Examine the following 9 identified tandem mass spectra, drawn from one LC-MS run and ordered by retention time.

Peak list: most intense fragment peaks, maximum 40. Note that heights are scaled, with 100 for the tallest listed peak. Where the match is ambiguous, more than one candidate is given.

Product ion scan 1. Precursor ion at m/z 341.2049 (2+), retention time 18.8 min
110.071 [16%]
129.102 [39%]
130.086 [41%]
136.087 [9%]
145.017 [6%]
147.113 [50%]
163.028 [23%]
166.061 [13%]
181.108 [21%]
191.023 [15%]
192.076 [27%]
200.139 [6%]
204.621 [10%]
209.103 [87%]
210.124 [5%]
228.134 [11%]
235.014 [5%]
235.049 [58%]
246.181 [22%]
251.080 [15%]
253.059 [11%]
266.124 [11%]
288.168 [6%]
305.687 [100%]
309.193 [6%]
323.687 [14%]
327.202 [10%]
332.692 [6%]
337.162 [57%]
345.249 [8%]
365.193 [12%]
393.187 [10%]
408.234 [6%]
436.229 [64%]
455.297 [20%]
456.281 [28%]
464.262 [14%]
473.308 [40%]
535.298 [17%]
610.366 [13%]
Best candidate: AHQVVK
ID confidence: 99%
Not ruled out: none
Calculated monoisotopic mass: 680.3970 Da
Measured neutral mass: 680.395 Da
Stretches of unproven order: none
Interpreted peaks: y1 147.11 | y2 246.18 | y3 345.25 | y4 473.31 | y5 610.37 | y5++ 305.69 | b2 209.10 | b3 337.16 | b4 436.23 | b5 535.30 | y1-H2O 129.10 | y1-NH3 130.09 | y4-H2O 455.30 | y4-NH3 456.28 | a2 181.11 | a4 408.23 | parent-NH3++ 332.69 | internal QV-CO 200.14 | internal QV 228.13 | internal HQ 266.12 | internal QVV 327.20 | internal HQV 365.19 | internal HQVV 464.26 | imm H 110.07

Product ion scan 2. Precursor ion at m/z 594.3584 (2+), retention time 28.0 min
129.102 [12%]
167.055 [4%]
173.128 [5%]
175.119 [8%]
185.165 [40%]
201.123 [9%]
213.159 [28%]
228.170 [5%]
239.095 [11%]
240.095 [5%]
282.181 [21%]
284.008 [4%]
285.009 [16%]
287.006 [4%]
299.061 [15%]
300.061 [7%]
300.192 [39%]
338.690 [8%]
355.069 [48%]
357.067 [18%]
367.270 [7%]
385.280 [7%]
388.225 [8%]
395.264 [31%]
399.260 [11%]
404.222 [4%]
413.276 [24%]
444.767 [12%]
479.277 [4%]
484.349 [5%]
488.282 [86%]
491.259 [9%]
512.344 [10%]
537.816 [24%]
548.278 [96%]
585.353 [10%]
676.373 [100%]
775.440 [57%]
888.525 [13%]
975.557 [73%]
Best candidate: IVSLVKGSSAAR
ID confidence: 99%
Not ruled out: none
Calculated monoisotopic mass: 1186.7034 Da
Measured neutral mass: 1186.702 Da
Stretches of unproven order: S9-A11
Interpreted peaks: y1 175.12 | y4 404.22 | y5 491.26 | y6 548.28 | y7 676.37 | y7++ 338.69 | y8 775.44 | y8++ 388.23 | y9 888.53 | y9++ 444.77 | y10 975.56 | y10++ 488.28 | y11++ 537.82 | b2 213.16 | b3 300.19 | b4 413.28 | b5 512.34 | y10-H2O++ 479.28 | b3-H2O 282.18 | b4-H2O 395.26 | a2 185.17 | a4 385.28 | a5 484.35 | parent-H2O++ 585.35 | internal SL-CO 173.13 | internal SL 201.12 | internal VK 228.17 | internal VSLV 399.26

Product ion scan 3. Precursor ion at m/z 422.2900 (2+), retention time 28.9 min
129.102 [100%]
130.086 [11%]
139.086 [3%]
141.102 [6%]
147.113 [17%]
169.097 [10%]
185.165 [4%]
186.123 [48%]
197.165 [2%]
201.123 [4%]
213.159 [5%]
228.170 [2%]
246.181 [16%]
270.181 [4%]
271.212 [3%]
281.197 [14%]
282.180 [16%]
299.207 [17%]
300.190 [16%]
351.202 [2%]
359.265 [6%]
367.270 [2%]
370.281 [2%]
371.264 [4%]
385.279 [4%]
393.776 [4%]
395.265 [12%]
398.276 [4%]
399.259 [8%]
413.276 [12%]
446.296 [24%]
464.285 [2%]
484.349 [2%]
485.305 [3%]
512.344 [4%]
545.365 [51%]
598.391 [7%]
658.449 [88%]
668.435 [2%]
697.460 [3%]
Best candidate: GKIVSLVK
ID confidence: 90%
Not ruled out: none
Calculated monoisotopic mass: 842.5589 Da
Measured neutral mass: 842.565 Da
Stretches of unproven order: none
Interpreted peaks: y1 147.11 | y2 246.18 | y3 359.27 | y4 446.30 | y5 545.37 | y6 658.45 | y7++ 393.78 | b2 186.12 | b3 299.21 | b4 398.28 | b5 485.31 | b6 598.39 | b7 697.46 | y1-H2O 129.10 | y1-NH3 130.09 | y2-H2O 228.17 | b2-NH3 169.10 | b3-H2O 281.20 | b3-NH3 282.18 | a3 271.21 | a4 370.28 | internal IV-CO 185.17 | internal SL 201.12 | internal IV 213.16 | internal IVS 300.19 | internal VSLV 399.26 | internal IVSL 413.28

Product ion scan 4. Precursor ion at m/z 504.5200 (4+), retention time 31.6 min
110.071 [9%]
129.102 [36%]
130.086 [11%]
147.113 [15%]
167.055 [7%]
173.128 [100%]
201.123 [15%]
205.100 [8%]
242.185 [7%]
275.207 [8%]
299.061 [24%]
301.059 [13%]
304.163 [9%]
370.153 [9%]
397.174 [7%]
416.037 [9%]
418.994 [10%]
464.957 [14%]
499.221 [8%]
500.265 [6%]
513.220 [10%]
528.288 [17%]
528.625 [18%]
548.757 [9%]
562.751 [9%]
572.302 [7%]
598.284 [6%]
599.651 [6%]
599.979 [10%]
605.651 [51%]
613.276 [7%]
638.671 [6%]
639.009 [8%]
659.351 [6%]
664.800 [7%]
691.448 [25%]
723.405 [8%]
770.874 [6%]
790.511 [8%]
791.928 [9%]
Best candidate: TVTMHKDSMGHVGFVIKK
ID confidence: 99%
Not ruled out: none
Calculated monoisotopic mass: 2014.0492 Da
Measured neutral mass: 2014.051 Da
Stretches of unproven order: T3-M4, D7-H11, G13-I16
Interpreted peaks: y1 147.11 | y2 275.21 | y6 691.45 | y7 790.51 | y12++ 659.35 | y13++ 723.41 | y14++ 791.93 | y14+++ 528.29 | y16+++ 605.65 | y17+++ 638.67 | b2 201.12 | b11++ 613.28 | y1-H2O 129.10 | y1-NH3 130.09 | a2 173.13 | parent-NH3++++ 500.27 | internal IK 242.19 | internal VGF 304.16 | internal TMH 370.15 | imm H 110.07 | y14+++ 13C 528.63 | y17+++ 13C 639.01

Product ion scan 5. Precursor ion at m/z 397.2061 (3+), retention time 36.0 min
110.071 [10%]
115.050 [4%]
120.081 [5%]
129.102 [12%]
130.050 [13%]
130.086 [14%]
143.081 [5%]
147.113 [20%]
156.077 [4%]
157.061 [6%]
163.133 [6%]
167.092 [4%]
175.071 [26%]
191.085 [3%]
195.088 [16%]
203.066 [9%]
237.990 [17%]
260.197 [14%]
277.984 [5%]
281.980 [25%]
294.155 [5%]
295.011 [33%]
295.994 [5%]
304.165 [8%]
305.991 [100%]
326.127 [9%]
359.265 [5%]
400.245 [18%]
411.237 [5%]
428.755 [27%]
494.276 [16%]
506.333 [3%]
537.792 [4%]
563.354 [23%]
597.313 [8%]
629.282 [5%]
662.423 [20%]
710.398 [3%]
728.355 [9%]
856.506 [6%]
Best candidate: DSMGHVGFVIK
ID confidence: 99%
Not ruled out: none
Calculated monoisotopic mass: 1188.5961 Da
Measured neutral mass: 1188.596 Da
Stretches of unproven order: none
Interpreted peaks: y1 147.11 | y2 260.20 | y3 359.27 | y4 506.33 | y5 563.35 | y6 662.42 | y7++ 400.25 | y8 856.51 | y8++ 428.76 | y9++ 494.28 | y10++ 537.79 | b2 203.07 | y1-H2O 129.10 | y1-NH3 130.09 | a2 175.07 | internal GH-CO 167.09 | internal GH 195.09 | internal GHV 294.16 | internal VGF 304.17 | internal MGH 326.13 | imm H 110.07 | imm F 120.08

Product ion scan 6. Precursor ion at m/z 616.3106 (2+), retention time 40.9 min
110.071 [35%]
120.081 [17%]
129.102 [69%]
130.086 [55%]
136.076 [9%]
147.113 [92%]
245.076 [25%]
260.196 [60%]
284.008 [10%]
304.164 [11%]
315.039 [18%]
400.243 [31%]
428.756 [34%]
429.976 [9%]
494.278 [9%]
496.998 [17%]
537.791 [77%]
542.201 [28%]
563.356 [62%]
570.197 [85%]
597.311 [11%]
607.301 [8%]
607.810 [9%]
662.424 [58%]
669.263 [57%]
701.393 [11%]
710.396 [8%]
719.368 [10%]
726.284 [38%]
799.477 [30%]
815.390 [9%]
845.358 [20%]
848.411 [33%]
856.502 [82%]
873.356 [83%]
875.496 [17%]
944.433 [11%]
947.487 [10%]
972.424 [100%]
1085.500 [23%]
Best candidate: (+42.01)-DSMGHVGFVIK
ID confidence: 99%
Not ruled out: none
Calculated monoisotopic mass: 1230.6067 Da
Measured neutral mass: 1230.607 Da
Stretches of unproven order: none
Interpreted peaks: y1 147.11 | y2 260.20 | y5 563.36 | y6 662.42 | y7 799.48 | y7++ 400.24 | y8 856.50 | y8++ 428.76 | y9++ 494.28 | y10++ 537.79 | b2 245.08 | b5 570.20 | b6 669.26 | b7 726.28 | b8 873.36 | b9 972.42 | b10 1085.50 | y1-H2O 129.10 | y1-NH3 130.09 | a5 542.20 | a8 845.36 | a9 944.43 | parent-H2O++ 607.30 | internal VGF 304.16 | imm H 110.07 | imm F 120.08

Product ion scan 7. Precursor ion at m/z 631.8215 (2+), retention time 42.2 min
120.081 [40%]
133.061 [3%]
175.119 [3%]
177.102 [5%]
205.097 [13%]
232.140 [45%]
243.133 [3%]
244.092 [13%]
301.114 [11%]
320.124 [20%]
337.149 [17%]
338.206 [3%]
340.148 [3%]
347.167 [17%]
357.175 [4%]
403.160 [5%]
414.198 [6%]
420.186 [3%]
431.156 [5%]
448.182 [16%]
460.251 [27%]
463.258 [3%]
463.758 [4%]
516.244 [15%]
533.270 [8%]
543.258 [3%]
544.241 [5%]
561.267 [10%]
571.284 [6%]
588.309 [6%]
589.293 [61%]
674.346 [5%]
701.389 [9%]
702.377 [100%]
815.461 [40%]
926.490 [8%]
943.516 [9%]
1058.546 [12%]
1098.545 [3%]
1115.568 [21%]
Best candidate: FGDQLLQ(+0.98)IDGR
ID confidence: 99%
Not ruled out: none
Calculated monoisotopic mass: 1261.6303 Da
Measured neutral mass: 1261.628 Da
Stretches of unproven order: none
Interpreted peaks: y1 175.12 | y2 232.14 | y3 347.17 | y4 460.25 | y5 589.29 | y6 702.38 | y7 815.46 | y8 943.52 | y9 1058.55 | y10 1115.57 | b2 205.10 | b3 320.12 | b4 448.18 | b5 561.27 | b6 674.35 | y5-H2O 571.28 | y8-NH3 926.49 | y8-H2O++ 463.26 | y10-NH3 1098.55 | b4-NH3 431.16 | b5-H2O 543.26 | b5-NH3 544.24 | a2 177.10 | a4 420.19 | a5 533.27 | internal LQ(+0.98) 243.13 | internal DQ 244.09 | internal GDQ 301.11 | internal DQL 357.18 | internal GDQL 414.20 | imm F 120.08 | y8-H2O++ 13C 463.76

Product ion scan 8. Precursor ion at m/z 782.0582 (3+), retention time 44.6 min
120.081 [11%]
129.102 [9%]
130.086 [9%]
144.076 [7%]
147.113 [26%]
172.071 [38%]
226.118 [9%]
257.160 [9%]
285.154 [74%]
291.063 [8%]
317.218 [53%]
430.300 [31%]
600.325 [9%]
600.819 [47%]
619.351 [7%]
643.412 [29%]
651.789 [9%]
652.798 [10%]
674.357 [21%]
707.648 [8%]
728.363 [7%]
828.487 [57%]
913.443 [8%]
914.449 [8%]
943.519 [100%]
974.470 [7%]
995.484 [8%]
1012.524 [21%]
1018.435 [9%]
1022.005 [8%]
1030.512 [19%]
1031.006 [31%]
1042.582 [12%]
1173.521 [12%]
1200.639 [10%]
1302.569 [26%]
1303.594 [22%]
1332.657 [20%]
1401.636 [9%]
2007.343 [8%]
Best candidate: NGLLTN(+0.98)HYVC(+57.02)EVDGQNVIGLK
ID confidence: 99%
Not ruled out: none
Calculated monoisotopic mass: 2343.1529 Da
Measured neutral mass: 2343.153 Da
Stretches of unproven order: N1-G2, L4-Y8, V9-C10, G14-Q15, N16-V17, G19-L20
Interpreted peaks: y1 147.11 | y3 317.22 | y4 430.30 | y6 643.41 | y8 828.49 | y9 943.52 | y10 1042.58 | y18++ 1030.51 | b2 172.07 | b3 285.15 | b8 914.45 | b10 1173.52 | b11 1302.57 | b11++ 651.79 | b12 1401.64 | y1-H2O 129.10 | y1-NH3 130.09 | y18-NH3++ 1022.01 | b9-H2O 995.48 | a2 144.08 | a3 257.16 | y18++ 13C 1031.01

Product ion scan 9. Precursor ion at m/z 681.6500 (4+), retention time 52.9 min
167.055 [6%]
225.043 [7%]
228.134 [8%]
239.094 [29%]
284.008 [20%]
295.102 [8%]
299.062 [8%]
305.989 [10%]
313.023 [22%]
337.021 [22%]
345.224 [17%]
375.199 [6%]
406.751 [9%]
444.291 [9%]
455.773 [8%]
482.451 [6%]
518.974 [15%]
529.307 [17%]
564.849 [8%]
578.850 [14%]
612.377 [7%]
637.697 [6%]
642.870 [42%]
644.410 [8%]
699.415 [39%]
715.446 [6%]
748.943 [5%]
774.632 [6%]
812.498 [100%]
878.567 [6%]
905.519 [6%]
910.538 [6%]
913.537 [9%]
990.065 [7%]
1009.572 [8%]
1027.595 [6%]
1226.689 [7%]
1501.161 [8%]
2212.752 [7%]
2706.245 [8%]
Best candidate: LRKVDQGLFVQLVQANTPASLVGLR picked at isotope +1
ID confidence: 90%
Not ruled out: none
Calculated monoisotopic mass: 2721.5654 Da
Measured neutral mass: 2722.571 Da (M+1 peak)
Stretches of unproven order: L1-D5, Q6-L8, Q14-A15, S20-L21, G23-R25
Interpreted peaks: y3 345.22 | y4 444.29 | y6 644.41 | y7 715.45 | y8 812.50 | y8++ 406.75 | y9 913.54 | y10 1027.60 | y12 1226.69 | b5 612.38 | b8 910.54 | b8++ 455.77 | b9++ 529.31 | b10++ 578.85 | b11++ 642.87 | b12++ 699.42 | b13++ 748.94 | b16++ 905.52 | b17+++ 637.70 | y10-H2O 1009.57 | internal VQ 228.13 | internal FVQ 375.20

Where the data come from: In terms of species, the sample is from Homo sapiens. Proteins were proteolysed with trypsin. How were the ions fragmented? By HCD.